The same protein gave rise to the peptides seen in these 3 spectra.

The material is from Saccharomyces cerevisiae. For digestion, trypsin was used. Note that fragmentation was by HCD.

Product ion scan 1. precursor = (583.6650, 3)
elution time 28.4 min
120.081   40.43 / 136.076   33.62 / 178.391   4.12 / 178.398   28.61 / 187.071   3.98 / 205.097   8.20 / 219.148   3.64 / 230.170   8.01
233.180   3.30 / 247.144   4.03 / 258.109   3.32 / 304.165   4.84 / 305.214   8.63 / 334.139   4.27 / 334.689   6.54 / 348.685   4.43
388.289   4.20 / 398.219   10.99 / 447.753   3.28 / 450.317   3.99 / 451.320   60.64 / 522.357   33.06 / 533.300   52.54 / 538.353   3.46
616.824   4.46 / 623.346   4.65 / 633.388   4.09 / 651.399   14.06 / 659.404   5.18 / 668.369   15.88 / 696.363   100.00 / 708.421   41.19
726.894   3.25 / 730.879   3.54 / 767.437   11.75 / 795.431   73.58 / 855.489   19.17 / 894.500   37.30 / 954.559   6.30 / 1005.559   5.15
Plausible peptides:
  [TMTpro]-GGNYVVFGEAK[TMTpro]	99%
Marked peaks:
451.320	y1
522.357	y2
651.399	y3
708.421	y4
855.489	y5
954.559	y6
533.300	b3
696.363	b4
795.431	b5
894.500	b6
633.388	y3-H2O
668.369	a4
767.437	a5
187.071	GE internal
205.097	FG internal
219.148	VF-CO internal
247.144	VF internal
258.109	GEA internal
304.165	VFG internal
334.139	FGE internal
120.081	Imm-F
136.076	Imm-Y
305.214	cleaved tag

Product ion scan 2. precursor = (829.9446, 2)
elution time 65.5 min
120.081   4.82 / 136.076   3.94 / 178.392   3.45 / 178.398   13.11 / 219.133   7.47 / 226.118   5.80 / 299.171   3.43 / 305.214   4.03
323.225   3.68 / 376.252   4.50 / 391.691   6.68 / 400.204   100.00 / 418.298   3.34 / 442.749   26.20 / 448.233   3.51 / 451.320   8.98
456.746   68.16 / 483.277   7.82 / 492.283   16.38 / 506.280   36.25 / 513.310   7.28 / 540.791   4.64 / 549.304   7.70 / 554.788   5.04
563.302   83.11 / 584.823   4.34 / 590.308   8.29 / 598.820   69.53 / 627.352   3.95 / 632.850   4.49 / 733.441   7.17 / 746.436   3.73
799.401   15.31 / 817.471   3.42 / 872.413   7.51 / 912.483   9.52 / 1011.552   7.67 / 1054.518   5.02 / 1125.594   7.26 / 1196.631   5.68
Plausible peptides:
  [TMTpro]-AHNGDLVNAIMSL	99%
Marked peaks:
219.133	y2
376.252	b1
513.310	b2
627.352	b3
799.401	b5
912.483	b6
456.746	b6++
1011.552	b7
506.280	b7++
1125.594	b8
563.302	b8++
1196.631	b9
598.820	b9++
448.233	b6-NH3++
554.788	b8-NH3++
590.308	b9-NH3++
299.171	NAI internal
305.214	cleaved tag

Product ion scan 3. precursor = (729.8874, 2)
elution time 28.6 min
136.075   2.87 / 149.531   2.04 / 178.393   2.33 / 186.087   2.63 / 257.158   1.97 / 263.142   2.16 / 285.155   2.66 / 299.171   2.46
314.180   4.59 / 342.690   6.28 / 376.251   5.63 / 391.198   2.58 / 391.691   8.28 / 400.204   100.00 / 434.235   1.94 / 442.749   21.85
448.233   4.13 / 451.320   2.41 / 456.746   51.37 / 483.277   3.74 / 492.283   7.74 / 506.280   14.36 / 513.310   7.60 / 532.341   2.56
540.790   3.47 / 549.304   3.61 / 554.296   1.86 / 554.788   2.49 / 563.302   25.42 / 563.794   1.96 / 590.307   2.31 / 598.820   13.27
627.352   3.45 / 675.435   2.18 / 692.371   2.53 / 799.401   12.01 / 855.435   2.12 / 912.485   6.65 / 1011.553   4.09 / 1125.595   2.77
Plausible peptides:
  [TMTpro]-AHNGDLVNAIM	99%
Marked peaks:
263.142	y2
376.251	b1
513.310	b2
627.352	b3
799.401	b5
400.204	b5++
912.485	b6
456.746	b6++
1011.553	b7
506.280	b7++
1125.595	b8
563.302	b8++
598.820	b9++
391.198	b5-H2O++
391.691	b5-NH3++
448.233	b6-NH3++
554.296	b8-H2O++
554.788	b8-NH3++
590.307	b9-NH3++
186.087	NA internal
285.155	VNA internal
299.171	NAI internal

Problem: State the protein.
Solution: Nascent polypeptide-associated complex subunit alpha (EGD2, P38879).

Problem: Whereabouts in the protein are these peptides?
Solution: GGNYVVFGEAK (60-70), AHNGDLVNAIM (160-170), AHNGDLVNAIMSL (160-172).

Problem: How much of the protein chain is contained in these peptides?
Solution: The peptides include 24 of the 174 residues of the protein (14%).